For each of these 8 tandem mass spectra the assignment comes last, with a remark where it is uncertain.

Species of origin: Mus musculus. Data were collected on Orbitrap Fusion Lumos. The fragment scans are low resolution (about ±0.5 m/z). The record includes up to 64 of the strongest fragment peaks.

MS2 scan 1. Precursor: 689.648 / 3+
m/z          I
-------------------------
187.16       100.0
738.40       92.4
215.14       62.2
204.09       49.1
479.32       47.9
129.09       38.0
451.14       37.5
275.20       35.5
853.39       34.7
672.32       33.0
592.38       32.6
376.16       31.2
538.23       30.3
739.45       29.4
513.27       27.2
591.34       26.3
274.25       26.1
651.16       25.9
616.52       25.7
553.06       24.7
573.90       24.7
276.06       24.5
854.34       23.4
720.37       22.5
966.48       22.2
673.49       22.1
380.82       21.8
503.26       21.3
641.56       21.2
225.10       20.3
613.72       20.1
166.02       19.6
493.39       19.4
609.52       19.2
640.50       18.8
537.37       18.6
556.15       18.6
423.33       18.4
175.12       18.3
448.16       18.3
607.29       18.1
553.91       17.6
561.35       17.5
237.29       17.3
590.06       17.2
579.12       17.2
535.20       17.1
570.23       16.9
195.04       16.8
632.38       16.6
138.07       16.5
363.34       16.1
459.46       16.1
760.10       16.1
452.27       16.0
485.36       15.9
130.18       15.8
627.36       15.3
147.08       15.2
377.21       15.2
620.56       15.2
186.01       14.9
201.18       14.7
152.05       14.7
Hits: {"TLVHSSS(ph)DGHIDPQHTAGK": 0.50, "TLVHSS(ph)SDGHIDPQHTAGK": 0.35, "TLVHS(ph)SSDGHIDPQHTAGK": 0.10}
Too few site-determining ions to place the modification firmly.
Protein: TGF-beta-activated kinase 1 and MAP3K7-binding protein 3 (Tab3, Q571K4)
Residues: 97-115
Organism: Mus musculus
Neutral mass: 2065.922 Da
Peak labels (best match): a_2 (187.16), y_7 (738.40), b_2 (215.14), y_2 (204.09), y_1-H2O (129.09), b_4 (451.14), y_3 (275.20), y_8 (853.39), y_4 (376.16), b_5 (538.23), y_7 13C (739.45), y_5 (513.27), y_8 13C (854.34), y_7-H2O (720.37), y_9 (966.48), b_6-H2O (607.29), y_3(2+) (138.07), y_1 (147.08)

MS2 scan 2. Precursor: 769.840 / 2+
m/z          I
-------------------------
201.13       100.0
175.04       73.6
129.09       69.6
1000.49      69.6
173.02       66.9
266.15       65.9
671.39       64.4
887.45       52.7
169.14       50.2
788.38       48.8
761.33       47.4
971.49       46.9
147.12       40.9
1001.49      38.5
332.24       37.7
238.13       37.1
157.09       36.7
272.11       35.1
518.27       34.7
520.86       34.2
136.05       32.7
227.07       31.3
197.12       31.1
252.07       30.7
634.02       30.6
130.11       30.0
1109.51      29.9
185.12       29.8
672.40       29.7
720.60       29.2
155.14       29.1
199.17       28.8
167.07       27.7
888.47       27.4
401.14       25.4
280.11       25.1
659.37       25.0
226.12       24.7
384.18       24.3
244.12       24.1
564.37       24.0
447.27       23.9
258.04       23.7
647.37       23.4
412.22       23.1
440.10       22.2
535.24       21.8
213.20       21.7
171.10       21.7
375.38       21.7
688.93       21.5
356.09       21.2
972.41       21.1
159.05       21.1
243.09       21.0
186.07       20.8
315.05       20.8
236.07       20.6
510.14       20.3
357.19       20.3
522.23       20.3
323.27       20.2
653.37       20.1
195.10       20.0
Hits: {"AELSS(ph)PLNEADGQK": 0.95}
Mods: phosphorylation on S5
Calculated monoisotopic mass: 1537.6661 Da
Matched intensity: 29%
Protein: BBSome complex member BBS2 (Bbs2, Q9CWF6)
Residues: 361-374
Organism: Mus musculus
Neutral mass: 1537.665 Da
Residues the ladder does not order: A1-E2, L3-S4, P6-L7, G12-Q13
Peak labels: b_2 (201.13), y_1-H2O (129.09), a_2 (173.02), y_7 (761.33), y_9 (971.49), y_1 (147.12), y_3 (332.24), y_5 (518.27), y_10-H3PO4(2+) (520.86), b_11-H3PO4 (1109.51), b_4 (401.14), y_11-H3PO4(2+) (564.37), y_4 (447.27), y_6 (647.37), y_9 13C (972.41)

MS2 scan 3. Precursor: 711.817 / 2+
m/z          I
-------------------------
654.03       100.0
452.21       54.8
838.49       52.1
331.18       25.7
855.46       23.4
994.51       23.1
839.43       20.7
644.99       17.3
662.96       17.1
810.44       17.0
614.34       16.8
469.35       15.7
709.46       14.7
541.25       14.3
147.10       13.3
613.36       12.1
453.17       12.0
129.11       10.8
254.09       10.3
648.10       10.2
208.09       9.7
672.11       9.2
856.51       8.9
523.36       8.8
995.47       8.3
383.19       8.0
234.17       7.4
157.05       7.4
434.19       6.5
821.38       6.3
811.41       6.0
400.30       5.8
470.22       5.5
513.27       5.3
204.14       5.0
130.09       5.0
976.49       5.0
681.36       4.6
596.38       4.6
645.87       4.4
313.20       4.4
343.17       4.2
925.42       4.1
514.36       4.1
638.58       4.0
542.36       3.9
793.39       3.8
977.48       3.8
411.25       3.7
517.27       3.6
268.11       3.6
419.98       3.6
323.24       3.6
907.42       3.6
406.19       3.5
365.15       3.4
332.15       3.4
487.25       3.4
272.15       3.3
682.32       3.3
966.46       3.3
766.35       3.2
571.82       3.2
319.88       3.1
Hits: {"RPESAPAESS(ph)PSK": 0.98}
Mods: phosphorylation on S10
Calculated monoisotopic mass: 1421.6188 Da
Matched intensity: 56%
Protein: Son of sevenless homolog 1 (Sos1, Q62245)
Residues: 1144-1156
Organism: Mus musculus
Neutral mass: 1421.619 Da
Residues the ladder does not order: R1-P2, P6-A7
Peak labels: b_4-H2O (452.21), b_8 (838.49), y_3 (331.18), y_9-H3PO4 (855.46), b_10-H3PO4 (994.51), b_8 13C (839.43), precursor-H3PO4(2+) (662.96), a_8 (810.44), b_7 (709.46), b_5 (541.25), y_1 (147.10), a_1 or y_1-H2O (129.11), b_2 (254.09), y_9-H3PO4 13C (856.51), b_5-H2O (523.36), b_10-H3PO4 13C (995.47), b_3 (383.19), y_2 (234.17), b_8-NH3 (821.38), y_4-H3PO4 (400.30), b_4 (470.22), a_5 (513.27), a_7 (681.36), y_3-H2O (313.20), b_9 (925.42), b_5 13C (542.36), b_9-H2O (907.42), b_3-H2O (365.15), y_5-H3PO4 (487.25)

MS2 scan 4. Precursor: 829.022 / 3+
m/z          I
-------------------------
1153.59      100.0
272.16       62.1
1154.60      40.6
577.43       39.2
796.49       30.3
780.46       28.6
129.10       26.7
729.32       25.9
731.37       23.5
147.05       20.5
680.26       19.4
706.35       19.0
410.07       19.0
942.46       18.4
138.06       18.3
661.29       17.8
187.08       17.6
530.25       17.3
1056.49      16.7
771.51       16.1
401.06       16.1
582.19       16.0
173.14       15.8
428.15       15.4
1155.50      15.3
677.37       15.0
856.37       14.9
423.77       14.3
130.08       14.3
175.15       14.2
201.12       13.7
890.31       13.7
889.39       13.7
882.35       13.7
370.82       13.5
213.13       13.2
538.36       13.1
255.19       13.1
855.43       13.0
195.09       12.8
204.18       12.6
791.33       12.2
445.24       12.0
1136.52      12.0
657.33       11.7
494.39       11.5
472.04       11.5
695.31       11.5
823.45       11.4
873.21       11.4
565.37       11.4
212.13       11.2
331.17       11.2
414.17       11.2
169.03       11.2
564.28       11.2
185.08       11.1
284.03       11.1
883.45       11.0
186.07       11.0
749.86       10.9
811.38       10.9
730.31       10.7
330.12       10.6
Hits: unassigned
Neutral mass: 2484.044 Da

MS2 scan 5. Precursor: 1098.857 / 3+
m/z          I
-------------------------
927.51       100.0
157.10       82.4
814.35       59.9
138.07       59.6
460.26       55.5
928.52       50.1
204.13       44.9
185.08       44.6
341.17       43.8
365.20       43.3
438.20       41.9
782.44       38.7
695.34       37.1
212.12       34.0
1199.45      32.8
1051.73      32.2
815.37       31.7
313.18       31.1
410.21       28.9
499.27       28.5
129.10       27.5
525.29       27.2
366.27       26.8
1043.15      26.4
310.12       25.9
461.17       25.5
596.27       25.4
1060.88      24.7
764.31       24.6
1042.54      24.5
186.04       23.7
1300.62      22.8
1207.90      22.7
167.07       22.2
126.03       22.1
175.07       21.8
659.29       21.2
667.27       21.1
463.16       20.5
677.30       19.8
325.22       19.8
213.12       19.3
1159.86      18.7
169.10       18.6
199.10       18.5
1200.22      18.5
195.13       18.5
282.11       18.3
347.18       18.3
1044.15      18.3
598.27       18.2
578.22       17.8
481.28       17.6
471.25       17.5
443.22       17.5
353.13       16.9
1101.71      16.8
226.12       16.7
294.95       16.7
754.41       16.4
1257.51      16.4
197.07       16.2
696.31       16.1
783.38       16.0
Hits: not identified
Neutral mass: 3293.549 Da

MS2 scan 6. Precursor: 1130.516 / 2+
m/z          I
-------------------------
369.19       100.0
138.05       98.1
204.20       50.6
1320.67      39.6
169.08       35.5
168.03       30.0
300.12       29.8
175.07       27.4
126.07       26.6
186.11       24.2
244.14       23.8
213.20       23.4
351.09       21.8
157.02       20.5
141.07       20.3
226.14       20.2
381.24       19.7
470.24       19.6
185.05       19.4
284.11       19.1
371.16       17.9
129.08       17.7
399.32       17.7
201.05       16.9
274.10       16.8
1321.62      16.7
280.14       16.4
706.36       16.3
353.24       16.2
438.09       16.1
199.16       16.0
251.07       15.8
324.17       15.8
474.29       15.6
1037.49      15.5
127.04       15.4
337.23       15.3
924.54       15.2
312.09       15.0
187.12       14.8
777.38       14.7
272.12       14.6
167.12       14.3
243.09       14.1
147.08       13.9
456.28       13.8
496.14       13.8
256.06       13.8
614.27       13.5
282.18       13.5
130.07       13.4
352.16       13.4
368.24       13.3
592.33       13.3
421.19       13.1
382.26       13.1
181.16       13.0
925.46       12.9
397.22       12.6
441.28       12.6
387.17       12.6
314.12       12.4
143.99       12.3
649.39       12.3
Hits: {"ISPAPSDSSPGELFAGGPGS(ph)PPR": 0.99}
Mods: phosphorylation on S20
Calculated monoisotopic mass: 2259.0209 Da
Matched intensity: 27%
Protein: PH domain leucine-rich repeat-containing protein phosphatase 1 (Phlpp1, Q8CHE4)
Residues: 285-307
Organism: Mus musculus
Neutral mass: 2259.017 Da
Residues the ladder does not order: I1-S2, P3-P21
Peak labels: y_3 or b_4 (369.19), y_14-H3PO4 (1320.67), y_1 (175.07), b_4-H2O or y_3-H2O (351.09), y_1-H2O (157.02), b_2 (201.05), b_3-H2O (280.14), y_8-H3PO4 (706.36), y_4-H3PO4 or a_5 (438.09), y_11-H3PO4 (1037.49), y_10-H3PO4 (924.54), y_9-H3PO4 (777.38), y_2 (272.12), y_6-H3PO4 (592.33), y_7-H3PO4 (649.39)

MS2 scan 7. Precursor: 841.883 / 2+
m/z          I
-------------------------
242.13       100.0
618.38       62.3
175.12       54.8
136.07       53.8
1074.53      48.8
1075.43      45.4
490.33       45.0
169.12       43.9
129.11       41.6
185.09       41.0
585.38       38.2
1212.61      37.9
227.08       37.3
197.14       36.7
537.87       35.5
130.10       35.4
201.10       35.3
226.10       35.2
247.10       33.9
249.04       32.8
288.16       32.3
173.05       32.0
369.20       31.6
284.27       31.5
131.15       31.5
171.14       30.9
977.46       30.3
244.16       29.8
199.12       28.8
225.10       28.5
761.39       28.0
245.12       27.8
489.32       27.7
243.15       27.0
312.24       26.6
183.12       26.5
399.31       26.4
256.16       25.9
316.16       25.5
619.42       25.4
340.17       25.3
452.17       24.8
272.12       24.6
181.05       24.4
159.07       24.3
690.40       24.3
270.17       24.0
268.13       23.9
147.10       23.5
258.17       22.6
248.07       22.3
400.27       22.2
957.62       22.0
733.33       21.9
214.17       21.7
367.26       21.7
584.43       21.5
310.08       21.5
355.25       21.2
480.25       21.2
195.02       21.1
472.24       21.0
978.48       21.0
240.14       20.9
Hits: {"LQISS(ph)PPFDQPMSR": 0.70, "LQIS(ph)SPPFDQPMSR": 0.30}
Too few site-determining ions to place the modification firmly.
Protein: Cyclin-dependent kinase 17 (Cdk17, Q8K0D0)
Residues: 161-174
Organism: Mus musculus
Neutral mass: 1681.751 Da
Peak labels (best match): b_2 (242.13), y_5 (618.38), y_1 (175.12), y_9 (1074.53), y_4 (490.33), y_9(2+) (537.87), y_8 (977.46), y_2-H2O (244.16), b_2-NH3 (225.10), y_8(2+) (489.32), y_5 13C (619.42), y_6 (733.33), a_2 (214.17), b_3 (355.25), y_8-H2O(2+) (480.25), y_4-H2O (472.24), y_8 13C (978.48)

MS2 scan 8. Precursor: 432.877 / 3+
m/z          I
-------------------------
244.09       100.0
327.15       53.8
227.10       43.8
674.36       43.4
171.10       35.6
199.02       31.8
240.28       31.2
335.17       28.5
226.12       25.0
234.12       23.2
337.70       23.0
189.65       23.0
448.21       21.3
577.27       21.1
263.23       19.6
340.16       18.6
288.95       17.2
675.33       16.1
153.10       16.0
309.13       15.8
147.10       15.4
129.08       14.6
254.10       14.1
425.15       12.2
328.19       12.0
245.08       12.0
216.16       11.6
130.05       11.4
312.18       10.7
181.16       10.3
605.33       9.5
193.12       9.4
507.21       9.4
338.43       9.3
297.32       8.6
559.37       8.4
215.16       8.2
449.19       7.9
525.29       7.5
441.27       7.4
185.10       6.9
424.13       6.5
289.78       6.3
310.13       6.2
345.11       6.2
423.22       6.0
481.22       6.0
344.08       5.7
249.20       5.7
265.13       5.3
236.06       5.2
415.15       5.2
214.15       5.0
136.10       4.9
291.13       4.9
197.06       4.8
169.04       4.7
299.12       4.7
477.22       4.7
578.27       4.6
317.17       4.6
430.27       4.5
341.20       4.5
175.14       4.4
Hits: {"RSTPT(ph)PELTSK": 0.70, "RST(ph)PTPELTSK": 0.20, "RS(ph)TPTPELTSK": 0.05}
Too few site-determining ions to place the modification firmly.
Protein: SH3-containing GRB2-like protein 3-interacting protein 1 (Sgip1, Q8VD37)
Residues: 178-188
Organism: Mus musculus
Neutral mass: 1295.609 Da
Peak labels (best match): b_2 (244.09), b_3-H2O (327.15), b_2-NH3 (227.10), y_6 (674.36), y_3 (335.17), b_2-H2O (226.12), y_2 (234.12), y_6(2+) (337.70), y_4 (448.21), y_5 (577.27), b_5-H3PO4(2+) (263.23), y_6 13C (675.33), y_1 (147.10), a_1 or y_1-H2O (129.08), b_7(2+) or b_4-NH3 (425.15), a_2 (216.16), y_4 13C (449.19), b_5-H3PO4 (525.29), b_3 (345.11), y_5 13C (578.27), y_4-H2O (430.27)